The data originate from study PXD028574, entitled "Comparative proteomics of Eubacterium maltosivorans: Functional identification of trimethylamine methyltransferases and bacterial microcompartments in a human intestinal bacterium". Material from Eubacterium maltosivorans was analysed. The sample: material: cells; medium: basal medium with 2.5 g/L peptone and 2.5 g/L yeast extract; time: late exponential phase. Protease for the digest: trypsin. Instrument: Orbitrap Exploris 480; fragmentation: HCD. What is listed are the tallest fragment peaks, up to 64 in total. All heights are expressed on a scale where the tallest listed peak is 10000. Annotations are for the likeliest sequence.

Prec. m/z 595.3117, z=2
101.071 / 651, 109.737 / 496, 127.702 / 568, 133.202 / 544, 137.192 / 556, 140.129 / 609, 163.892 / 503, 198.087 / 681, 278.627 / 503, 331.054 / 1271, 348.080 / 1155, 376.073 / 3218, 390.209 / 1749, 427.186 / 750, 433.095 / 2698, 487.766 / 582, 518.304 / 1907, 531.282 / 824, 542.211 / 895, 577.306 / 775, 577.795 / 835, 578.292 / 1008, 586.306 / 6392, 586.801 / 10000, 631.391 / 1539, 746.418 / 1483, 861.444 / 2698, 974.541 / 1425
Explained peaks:
390.209	y4+
518.304	y5+ +K
631.391	y6+ +L
746.418	y7+ +D
861.444	y8+ +D
974.541	y9+ +I
487.766	y9++
531.282	y10++ +S
198.087	b2-H2O+
427.186	b4-NH3+
542.211	b5-NH3+
101.071	a1+
586.306	prec-H2O++
586.801	prec-NH3++
Best match: QSIDDLKSGAR (99%)
Molecular formula: C48H84N16O19 | Precursor mass error: -0.9 ppm | Explained intensity: 68% | Bond coverage: 7 of 10 | Protein's organism: Eubacterium maltosivorans | Residues whose order the peaks leave open: S8-R11